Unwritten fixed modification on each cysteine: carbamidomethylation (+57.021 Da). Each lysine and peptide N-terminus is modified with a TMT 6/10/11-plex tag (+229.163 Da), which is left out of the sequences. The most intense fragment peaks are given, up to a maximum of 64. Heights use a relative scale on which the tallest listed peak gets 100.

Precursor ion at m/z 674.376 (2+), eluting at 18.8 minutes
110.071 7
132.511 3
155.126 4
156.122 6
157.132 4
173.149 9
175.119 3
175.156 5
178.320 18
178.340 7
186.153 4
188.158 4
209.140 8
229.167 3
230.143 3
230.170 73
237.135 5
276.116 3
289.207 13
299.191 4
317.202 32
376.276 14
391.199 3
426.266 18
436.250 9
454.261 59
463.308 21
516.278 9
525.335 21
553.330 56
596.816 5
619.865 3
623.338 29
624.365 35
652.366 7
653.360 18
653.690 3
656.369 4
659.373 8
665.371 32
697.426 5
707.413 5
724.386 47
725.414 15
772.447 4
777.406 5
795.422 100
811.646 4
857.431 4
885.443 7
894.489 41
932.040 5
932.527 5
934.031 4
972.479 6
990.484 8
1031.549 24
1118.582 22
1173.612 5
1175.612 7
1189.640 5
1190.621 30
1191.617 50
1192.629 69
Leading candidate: SHVATCSK
ID confidence: very high
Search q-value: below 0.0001; Protein match: E3 ubiquitin-protein ligase RNF114 (RNF114, Q9Y508); Position in protein: 105-112; Observed mass: 1346.737 Da; Order not fixed by the main ion series: none
Fragment matches:
110.071 7 immonium H
132.511 3 ?
155.126 4 ?
156.122 6 ?
157.132 4 ?
173.149 9 ?
175.119 3 ?
175.156 5 ?
178.320 18 ?
178.340 7 ?
186.153 4 ?
188.158 4 ?
209.140 8 internal-HV-CO
229.167 3 ?
230.143 3 ?
230.170 73 intact tag
237.135 5 internal-HV
276.116 3 ?
289.207 13 a1+
299.191 4 ?
317.202 32 b1+
376.276 14 y1+
391.199 3 ?
426.266 18 a2+
436.250 9 b2-H2O+
454.261 59 b2+
463.308 21 y2+
516.278 9 y7++
525.335 21 a3+
553.330 56 b3+
596.816 5 ?
619.865 3 ?
623.338 29 y3+
624.365 35 b4+
652.366 7 ?
653.360 18 ?
653.690 3 ?
656.369 4 ?
659.373 8 ?
665.371 32 prec-H2O++
697.426 5 ?
707.413 5 ?
724.386 47 y4+
725.414 15 b5+
772.447 4 ?
777.406 5 y5-H2O+
795.422 100 y5+
811.646 4 ?
857.431 4 ?
885.443 7 b6+
894.489 41 y6+
932.040 5 ?
932.527 5 ?
934.031 4 ?
972.479 6 b7+
990.484 8 ?
1031.549 24 y7+
1118.582 22 ?
1173.612 5 ?
1175.612 7 ?
1189.640 5 ?
1190.621 30 ?
1191.617 50 ?
1192.629 69 ?

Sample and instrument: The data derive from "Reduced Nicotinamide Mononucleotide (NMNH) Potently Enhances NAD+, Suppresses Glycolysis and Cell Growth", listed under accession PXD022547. The analysed material came from Homo sapiens. Experimental condition: material: cultured cells. Digestion: trypsin. Peptides were fragmented with HCD and the spectra were recorded on Orbitrap Fusion Lumos.